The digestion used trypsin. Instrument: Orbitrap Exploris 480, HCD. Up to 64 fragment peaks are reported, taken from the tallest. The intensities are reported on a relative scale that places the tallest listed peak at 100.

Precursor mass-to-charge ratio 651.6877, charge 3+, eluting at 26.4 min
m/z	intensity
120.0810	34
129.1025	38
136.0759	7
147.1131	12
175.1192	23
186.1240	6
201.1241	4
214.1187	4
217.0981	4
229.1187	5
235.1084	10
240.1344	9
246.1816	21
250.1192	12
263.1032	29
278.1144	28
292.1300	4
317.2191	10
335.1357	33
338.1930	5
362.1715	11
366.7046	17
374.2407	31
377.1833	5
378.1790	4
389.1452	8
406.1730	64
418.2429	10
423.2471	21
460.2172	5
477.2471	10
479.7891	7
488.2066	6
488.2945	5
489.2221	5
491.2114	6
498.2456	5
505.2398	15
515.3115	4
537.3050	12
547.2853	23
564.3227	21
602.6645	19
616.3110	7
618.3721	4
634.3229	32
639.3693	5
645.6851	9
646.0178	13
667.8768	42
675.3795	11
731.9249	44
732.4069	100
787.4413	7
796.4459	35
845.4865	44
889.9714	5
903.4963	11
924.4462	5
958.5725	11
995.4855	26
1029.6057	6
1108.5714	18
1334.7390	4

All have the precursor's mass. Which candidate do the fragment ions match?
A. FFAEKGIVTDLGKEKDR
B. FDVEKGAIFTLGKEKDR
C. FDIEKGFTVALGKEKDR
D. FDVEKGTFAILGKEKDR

D = FDVEKGTFAILGKEKDR. Match counts for b and y ions: 12 for A, 20 for B, 13 for C and 27 for D.

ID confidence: 0.99
Fragment annotation:
120.0810 F immonium
175.1192 y1
186.1240 int KG
201.1241 int VE-CO
229.1187 int VE
235.1084 a2
263.1032 b2
338.1930 y5 2+
362.1715 b3
366.7046 y6 2+
377.1833 int GTFA
418.2429 y3
423.2471 y7 2+
479.7891 y8 2+
491.2114 b4
498.2456 b9 2+
515.3115 y9 2+
547.2853 y4
564.3227 y15 3+
602.6645 y16 3+
639.3693 y11 2+
645.6851 precursor-H2O 3+
646.0178 precursor-NH3 3+
667.8768 y12 2+
675.3795 y5
731.9249 y13 2+
732.4069 y6
787.4413 y14-H2O 2+
796.4459 y14 2+
845.4865 y7
889.9714 b16 2+
903.4963 y16 2+
924.4462 b8
958.5725 y8
995.4855 b9
1029.6057 y9
1108.5714 b10
1334.7390 y12